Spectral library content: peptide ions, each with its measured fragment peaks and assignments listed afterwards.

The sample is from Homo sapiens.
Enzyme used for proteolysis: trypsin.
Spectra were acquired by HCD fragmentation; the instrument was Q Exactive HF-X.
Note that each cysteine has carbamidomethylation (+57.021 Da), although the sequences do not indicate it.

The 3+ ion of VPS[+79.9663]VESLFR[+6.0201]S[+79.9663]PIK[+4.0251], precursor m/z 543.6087
265.059	100	?
266.149	103	b3-H3PO4
298.140	86	?
300.276	73	?
361.274	255	y3
413.167	74	?
470.307	78	y8-H3PO4 2+
477.589	163	?
477.926	754	?
483.933	120	?
487.265	74	?
510.253	137	y4-H2O
510.586	753	y12 3+
519.292	121	y8 2+
534.830	126	y9-H3PO4 2+
536.252	204	?
584.357	105	y10-H3PO4 2+
618.873	365	?
627.320	167	?
632.365	193	?
632.867	999	?
641.873	103	?
667.398	195	?
667.864	401	y11-H3PO4 2+
681.352	157	?
681.857	772	?
716.384	221	y12-H3PO4 2+
716.877	126	?
739.486	129	y6-H3PO4
837.461	87	y6
904.455	172	?
939.611	131	y8-H3PO4
1037.581	74	y8
1068.641	80	y9-H3PO4
1086.608	100	?
1114.606	104	?
1184.592	212	?
1212.585	76	?
1264.731	176	?
1362.710	85	?
Estimated confidence: very high, 99%

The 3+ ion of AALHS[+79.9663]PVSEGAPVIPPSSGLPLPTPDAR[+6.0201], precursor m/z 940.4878
211.144	40	internal IP
252.177	226	y2
300.247	55	?
310.213	41	internal PVI
365.223	46	?
462.246	33	b5-H3PO4
464.256	35	y4
511.293	88	?
539.282	159	internal PPSSGL
550.740	72	b11 2+
599.271	115	b12 2+
657.364	39	y13 2+
662.358	138	y6
705.382	54	?
705.747	41	?
705.888	999	y14 2+
751.377	33	?
756.344	77	b7
872.496	401	y8
891.439	36	?
954.412	40	b9-H2O
972.417	60	b9
1002.505	98	b11-H3PO4
1029.435	57	b10
1042.590	34	y10
1082.465	42	b11-H2O
1100.478	437	b11
1102.492	39	?
1159.605	134	?
1198.611	44	b13-H3PO4
1216.652	60	y12
1296.600	150	b13
1297.620	90	?
1298.586	34	?
1311.720	106	?
1313.718	176	y13
1381.691	33	a14
1392.729	45	?
1409.684	280	b14
1410.763	788	y14
Estimated confidence: very high, 99%